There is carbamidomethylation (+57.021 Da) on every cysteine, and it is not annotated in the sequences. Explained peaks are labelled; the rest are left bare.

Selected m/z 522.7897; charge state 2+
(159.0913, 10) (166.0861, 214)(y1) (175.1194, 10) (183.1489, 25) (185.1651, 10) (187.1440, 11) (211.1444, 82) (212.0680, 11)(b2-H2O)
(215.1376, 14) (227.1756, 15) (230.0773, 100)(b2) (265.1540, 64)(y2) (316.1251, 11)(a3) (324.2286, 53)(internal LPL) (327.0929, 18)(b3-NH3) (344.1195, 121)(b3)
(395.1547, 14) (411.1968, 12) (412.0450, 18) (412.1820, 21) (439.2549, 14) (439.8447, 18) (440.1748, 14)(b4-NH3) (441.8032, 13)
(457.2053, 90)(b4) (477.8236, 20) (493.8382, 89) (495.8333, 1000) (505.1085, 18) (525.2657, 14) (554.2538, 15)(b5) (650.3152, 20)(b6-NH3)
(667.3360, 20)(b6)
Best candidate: DNNLPLIVF, 99%
Monoisotopic mass: 1043.5651 Da
Mass error: -0.3 ppm
Matched intensity: 34%
Bond coverage: 7 of 8
Protein match: Uridylate kinase (pyrH, Q5LSV4)
Protein's organism: Ruegeria pomeroyi
Peptide ends: one end was not made by the enzyme

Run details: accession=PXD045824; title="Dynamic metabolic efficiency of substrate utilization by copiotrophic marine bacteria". The study covers Alteromonas macleodii and Ruegeria pomeroyi DSS-3. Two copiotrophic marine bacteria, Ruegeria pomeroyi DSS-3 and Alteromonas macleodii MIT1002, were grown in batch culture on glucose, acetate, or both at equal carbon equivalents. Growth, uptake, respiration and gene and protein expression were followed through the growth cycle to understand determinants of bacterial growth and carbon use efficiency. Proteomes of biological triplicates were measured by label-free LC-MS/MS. Recorded for this sample: strain: DSS-3; material: cells; medium: acetate. Digested with trypsin. MS instrument: Orbitrap Fusion.